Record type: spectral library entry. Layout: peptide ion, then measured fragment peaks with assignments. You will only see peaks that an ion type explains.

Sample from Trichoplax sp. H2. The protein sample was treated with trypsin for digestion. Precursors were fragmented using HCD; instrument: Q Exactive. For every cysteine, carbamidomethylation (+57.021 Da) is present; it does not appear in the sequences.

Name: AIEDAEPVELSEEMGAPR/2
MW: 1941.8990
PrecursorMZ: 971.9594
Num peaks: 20
157.133 12 a2
185.128 15 b2
201.088 4 int AE
245.076 3 int ED
272.170 6 y2
298.102 5 int EDA-H2O
316.112 5 int EDA
343.209 3 y3
358.161 3 int IED
400.228 3 y4
429.199 6 b4
472.243 3 a5
500.234 12 b5
629.276 6 b6
657.825 10 y12^2
876.386 16 y8
989.468 5 y9
1118.518 10 y10
1314.635 100 y12
1443.676 12 y13
Confidence in the match: confident, 99%